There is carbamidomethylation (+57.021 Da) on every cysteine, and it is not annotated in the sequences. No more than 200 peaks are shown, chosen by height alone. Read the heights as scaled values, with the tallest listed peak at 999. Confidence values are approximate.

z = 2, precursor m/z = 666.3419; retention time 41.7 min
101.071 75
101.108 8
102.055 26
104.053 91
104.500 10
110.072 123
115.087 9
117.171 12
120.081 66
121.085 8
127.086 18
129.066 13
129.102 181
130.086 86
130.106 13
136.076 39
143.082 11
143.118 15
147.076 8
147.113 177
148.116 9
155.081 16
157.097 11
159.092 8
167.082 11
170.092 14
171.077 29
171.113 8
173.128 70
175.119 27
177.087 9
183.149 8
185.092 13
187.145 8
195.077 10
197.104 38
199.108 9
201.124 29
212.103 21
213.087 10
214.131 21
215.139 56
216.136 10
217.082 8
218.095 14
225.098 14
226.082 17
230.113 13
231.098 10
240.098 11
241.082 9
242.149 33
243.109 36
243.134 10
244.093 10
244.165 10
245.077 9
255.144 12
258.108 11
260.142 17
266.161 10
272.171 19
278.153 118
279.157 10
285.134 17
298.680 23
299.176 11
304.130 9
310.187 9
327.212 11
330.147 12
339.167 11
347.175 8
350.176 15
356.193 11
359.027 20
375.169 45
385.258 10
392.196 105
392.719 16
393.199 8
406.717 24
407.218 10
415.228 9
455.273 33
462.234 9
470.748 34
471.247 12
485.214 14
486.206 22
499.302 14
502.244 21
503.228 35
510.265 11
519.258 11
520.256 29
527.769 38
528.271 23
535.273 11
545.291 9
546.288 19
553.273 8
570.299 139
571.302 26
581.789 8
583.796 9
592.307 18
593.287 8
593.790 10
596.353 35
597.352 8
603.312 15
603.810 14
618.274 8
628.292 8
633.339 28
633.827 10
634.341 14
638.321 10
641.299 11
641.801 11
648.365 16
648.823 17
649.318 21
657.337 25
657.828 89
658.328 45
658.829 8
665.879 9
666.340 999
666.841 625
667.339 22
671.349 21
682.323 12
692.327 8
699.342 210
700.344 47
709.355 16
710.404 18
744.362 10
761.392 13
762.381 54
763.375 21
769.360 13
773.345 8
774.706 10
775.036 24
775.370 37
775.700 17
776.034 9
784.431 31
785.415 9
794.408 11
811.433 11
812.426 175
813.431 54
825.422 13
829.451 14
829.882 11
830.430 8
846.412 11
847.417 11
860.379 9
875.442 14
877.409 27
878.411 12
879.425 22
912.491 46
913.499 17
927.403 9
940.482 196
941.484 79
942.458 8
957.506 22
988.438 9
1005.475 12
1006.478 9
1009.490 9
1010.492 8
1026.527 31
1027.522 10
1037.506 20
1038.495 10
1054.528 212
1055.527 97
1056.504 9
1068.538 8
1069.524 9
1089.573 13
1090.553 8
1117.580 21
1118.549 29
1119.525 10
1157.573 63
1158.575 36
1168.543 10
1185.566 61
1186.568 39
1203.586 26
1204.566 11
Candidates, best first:
1. GRLQDEIQNMK	99%
Modified residues: none | Molecular formula: C54H94N18O19S | Calculated mass: 1330.6663 Da | Precursor error: +2.2 ppm | Intensity explained: 74% | Cleavages seen: 9 of 10 | Protein: Vimentin (VIM, P08670) | Protein positions: 363-373 | Neutral mass: 1330.669 Da
Ion assignments: y1 (147.113), y2 (278.153), y3 (392.196), y4 (520.256), y5 (633.339), y6 (762.381), y7 (877.409), y8 (1005.475), y9 (1118.549), b2 (214.131), b3 (327.212), b4 (455.273), b5 (570.299), b6 (699.342), b6(2+) (350.176), b7 (812.426), b7(2+) (406.717), b8 (940.482), b8(2+) (470.748), b9 (1054.528), b9(2+) (527.769), b10 (1185.566), b10(2+) (593.287), y1-18 (129.102), y1-17 (130.086), y2-18 (260.142), y3-17 (375.169), y4-18 (502.244), y7-17 (860.379), y8-17 (988.438), b2-17 (197.104), b3-17 (310.187), b5-17 (553.273), b7-18 (794.408), b8-17(2+) (462.234), b9-17 (1037.506), b9-17(2+) (519.258), b10-17 (1168.543), a6 (671.349), a7 (784.431), a8 (912.491), a9 (1026.527), a10 (1157.573), p-18(2+) (657.337), p-17(2+) (657.828), p(2+) (666.340), EI-28 internal (215.139), DE-28 internal (217.082), LQ internal (242.149), QN internal (243.109), EI internal (243.134), QD internal (244.093), DE internal (245.077), IQN internal (356.193), Imm-Q (101.071), Imm-K (101.108), Imm-E (102.055), Imm-M (104.053), y1-18 13C (130.106), y1 13C (148.116), y2 13C (279.157), y3 13C (393.199), b7(2+) 13C (407.218), b8(2+) 13C (471.247), b9(2+) 13C (528.271), b5 13C (571.302), b10(2+) 13C (593.790), y5 13C (634.341), p-17(2+) 13C (658.328), p-17(2+) 13C2 (658.829), p(2+) 13C (666.841), p(2+) 13C2 (667.339), b6 13C (700.344), b7 13C (813.431), y7 13C (878.411), a8 13C (913.499), b8 13C (941.484), y8 13C (1006.478), a9 13C (1027.522), b9 13C (1055.527), a10 13C (1158.575), b10 13C (1186.568)

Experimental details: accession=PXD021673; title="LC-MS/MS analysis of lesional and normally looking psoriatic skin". Source species: Homo sapiens. Label-free proteomics of skin biopsies comparing lesional and normally looking (uninvolved) skin of plaque psoriasis patients with skin of healthy volunteers. Each patient gave a paired lesional and uninvolved biopsy; volunteers gave one biopsy each (5 per group). Differentially expressed proteins were examined for metabolic changes and estrogen-responsive proteins. Recorded for this sample: material: healthy skin; clinical group: healthy volunteer. The digestion used trypsin. Instrument and fragmentation method: Q Exactive, HCD.